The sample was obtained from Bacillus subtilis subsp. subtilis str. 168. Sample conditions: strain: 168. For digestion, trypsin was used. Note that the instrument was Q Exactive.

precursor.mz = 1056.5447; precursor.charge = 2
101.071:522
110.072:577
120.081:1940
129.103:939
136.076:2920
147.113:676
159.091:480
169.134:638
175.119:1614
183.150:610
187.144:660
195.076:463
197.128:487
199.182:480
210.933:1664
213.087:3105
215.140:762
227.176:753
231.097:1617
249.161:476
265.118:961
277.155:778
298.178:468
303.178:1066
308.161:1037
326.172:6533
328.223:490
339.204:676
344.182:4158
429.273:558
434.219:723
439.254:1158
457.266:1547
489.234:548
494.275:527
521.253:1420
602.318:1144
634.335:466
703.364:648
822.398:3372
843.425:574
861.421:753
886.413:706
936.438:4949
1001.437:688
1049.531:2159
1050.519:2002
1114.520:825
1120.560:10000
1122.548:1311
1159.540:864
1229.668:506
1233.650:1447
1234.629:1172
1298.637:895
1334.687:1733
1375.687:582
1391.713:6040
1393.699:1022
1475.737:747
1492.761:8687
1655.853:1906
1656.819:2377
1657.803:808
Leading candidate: ETILYTGTIALNGMLSMGAR
ID confidence: 0.99
Modified residues: none
Elemental formula: C91H154N24O29S2
Calculated mass: 2111.0755 Da
Precursor mass error: -0.3 ppm
Matched intensity: 72%
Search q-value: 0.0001
From protein: Probable NADH-dependent butanol dehydrogenase 1 (yugJ, O05239)
Species: Bacillus subtilis
Observed mass: 2111.075 Da
Peak assignments: 136.076 [Y immonium], 175.119 [y1], 187.144 [int TI-CO], 197.128 [int TI-H2O], 199.182 [int IL-CO], 213.087 [b2-H2O], 215.140 [int TI], 227.176 [int IL], 231.097 [b2], 249.161 [int LY-CO], 265.118 [int YT], 277.155 [int LY], 303.178 [y3], 326.172 [b3-H2O], 328.223 [int TIL], 344.182 [b3], 429.273 [a4], 434.219 [y4], 439.254 [b4-H2O], 457.266 [b4], 521.253 [y5], 602.318 [b5-H2O], 634.335 [y6], 703.364 [b6-H2O], 822.398 [y8], 936.438 [y9], 1049.531 [y10], 1120.560 [y11], 1233.650 [y12], 1334.687 [y13], 1391.713 [y14], 1475.737 [y15-NH3], 1492.761 [y15]